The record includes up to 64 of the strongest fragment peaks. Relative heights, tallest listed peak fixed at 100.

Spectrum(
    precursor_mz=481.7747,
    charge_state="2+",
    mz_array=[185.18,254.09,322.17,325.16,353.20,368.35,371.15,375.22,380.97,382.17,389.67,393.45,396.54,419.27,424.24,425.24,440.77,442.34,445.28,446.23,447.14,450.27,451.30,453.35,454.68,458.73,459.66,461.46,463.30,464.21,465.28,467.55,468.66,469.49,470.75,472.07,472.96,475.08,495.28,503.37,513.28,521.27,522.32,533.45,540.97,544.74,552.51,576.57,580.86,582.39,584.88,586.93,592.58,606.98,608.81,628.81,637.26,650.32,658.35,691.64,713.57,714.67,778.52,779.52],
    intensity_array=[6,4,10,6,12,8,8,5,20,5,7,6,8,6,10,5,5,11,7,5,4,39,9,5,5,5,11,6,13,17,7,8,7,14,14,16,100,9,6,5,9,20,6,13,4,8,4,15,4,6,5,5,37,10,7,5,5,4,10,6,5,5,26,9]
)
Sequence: [Acetyl]-AASFKLQR
Probability: 0.90
Modifications: acetylation on the N-terminus
Chemical formula: C43H71N13O12
Monoisotopic mass: 961.5345 Da
Error: +0.3 ppm
Intensity explained: 22%
Cleavages seen: 2 of 7
Protein: Disintegrin and metalloproteinase domain-containing protein 17 (Adam17, Q9Z0F8)
Residues: 809-816
Organism: Mus musculus
Measured neutral mass: 961.535 Da
Peak annotations: b2+ (185.18), b3-H2O+ (254.09), b4+ (419.27), precursor-H2O++ (472.96), y6+ (778.52), y6+ 13C (779.52)

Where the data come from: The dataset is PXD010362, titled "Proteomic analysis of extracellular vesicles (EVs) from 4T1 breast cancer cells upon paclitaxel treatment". Organism(s): Mus musculus. Note that the instrument was LTQ Orbitrap Elite. Low-resolution MS/MS; allow 0.5 m/z on fragment masses.